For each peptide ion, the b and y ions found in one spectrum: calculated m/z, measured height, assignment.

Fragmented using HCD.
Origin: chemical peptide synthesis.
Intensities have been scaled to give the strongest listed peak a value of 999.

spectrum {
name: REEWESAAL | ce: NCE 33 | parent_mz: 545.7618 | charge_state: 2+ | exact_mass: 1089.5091
888.385 ; intensité 999 <b7>
132.102 ; intensité 669 <y1>
817.348 ; intensité 529 <b6>
203.139 ; intensité 519 <y2>
959.422 ; intensité 490 <b8>
730.315 ; intensité 410 <b5>
601.273 ; intensité 320 <b4>
415.194 ; intensité 190 <b3>
301.140 ; intensité 70 <b4++>
365.661 ; intensité 60 <b5++>
409.177 ; intensité 60 <b6++>
286.151 ; intensité 40 <b2>
274.176 ; intensité 10 <y3>
361.208 ; intensité 10 <y4>
}

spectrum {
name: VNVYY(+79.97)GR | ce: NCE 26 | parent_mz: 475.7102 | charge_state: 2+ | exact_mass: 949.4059
638.233 ; intensité 999 <y4>
737.302 ; intensité 889 <y5>
214.119 ; intensité 779 <b2>
475.170 ; intensité 559 <y3>
851.345 ; intensité 300 <y6>
313.187 ; intensité 110 <b3>
369.155 ; intensité 90 <y5++>
232.140 ; intensité 50 <y2>
319.620 ; intensité 30 <y4++>
175.119 ; intensité 20 <y1>
426.176 ; intensité 20 <y6++>
}

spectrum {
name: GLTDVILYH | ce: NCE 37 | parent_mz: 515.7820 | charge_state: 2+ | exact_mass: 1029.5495
156.077 ; intensité 999 <y1>
319.140 ; intensité 679 <y2>
432.224 ; intensité 290 <y3>
171.113 ; intensité 260 <b2>
545.308 ; intensité 220 <y4>
644.377 ; intensité 100 <y5>
759.404 ; intensité 70 <y6>
272.160 ; intensité 60 <b3>
860.451 ; intensité 50 <y7>
387.187 ; intensité 40 <b4>
486.256 ; intensité 20 <b5>
}

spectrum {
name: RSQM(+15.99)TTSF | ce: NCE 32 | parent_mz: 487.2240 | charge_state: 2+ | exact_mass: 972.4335
166.086 ; intensité 999 <y1>
253.118 ; intensité 669 <y2>
721.330 ; intensité 430 <b6>
808.362 ; intensité 430 <b7>
620.282 ; intensité 340 <b5>
519.234 ; intensité 330 <b4>
372.199 ; intensité 290 <b3>
260.121 ; intensité 190 <b4++>
}

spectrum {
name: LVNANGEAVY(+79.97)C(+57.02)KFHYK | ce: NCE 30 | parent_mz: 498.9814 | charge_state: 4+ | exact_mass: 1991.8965
648.286 ; intensité 999 <y9++>
563.233 ; intensité 629 <y7++>
612.767 ; intensité 589 <y8++>
310.176 ; intensité 270 <y2>
1125.459 ; intensité 230 <y7>
327.203 ; intensité 190 <b3>
213.160 ; intensité 170 <b2>
882.429 ; intensité 170 <y6>
594.303 ; intensité 160 <y4>
741.318 ; intensité 150 <y11++>
147.113 ; intensité 140 <y1>
398.240 ; intensité 140 <b4>
569.304 ; intensité 110 <b6>
447.235 ; intensité 100 <y3>
722.398 ; intensité 100 <y5>
408.847 ; intensité 60 <y8+++>
432.526 ; intensité 60 <y9+++>
441.718 ; intensité 60 <y6++>
833.858 ; intensité 50 <y13++>
798.339 ; intensité 40 <y12++>
}

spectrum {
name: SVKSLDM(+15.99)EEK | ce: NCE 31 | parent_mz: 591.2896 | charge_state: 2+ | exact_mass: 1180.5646
498.239 ; intensité 999 <y8++>
867.376 ; intensité 969 <y7>
995.471 ; intensité 470 <y8>
552.233 ; intensité 220 <y4>
780.344 ; intensité 210 <y6>
187.108 ; intensité 150 <b2>
276.155 ; intensité 150 <y2>
667.260 ; intensité 140 <y5>
147.113 ; intensité 130 <y1>
630.346 ; intensité 130 <b6>
402.235 ; intensité 100 <b4>
547.774 ; intensité 80 <y9++>
906.424 ; intensité 50 <b8>
1035.466 ; intensité 50 <b9>
315.203 ; intensité 40 <b3>
515.319 ; intensité 30 <b5>
405.198 ; intensité 20 <y3>
}

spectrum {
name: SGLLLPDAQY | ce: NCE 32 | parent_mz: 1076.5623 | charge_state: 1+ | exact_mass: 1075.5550
593.257 ; intensité 999 <y5>
258.145 ; intensité 569 <b3>
371.229 ; intensité 440 <b4>
706.341 ; intensité 150 <y6>
484.313 ; intensité 120 <b5>
310.140 ; intensité 110 <y2>
381.177 ; intensité 70 <y3>
767.430 ; intensité 30 <b8>
496.204 ; intensité 20 <y4>
}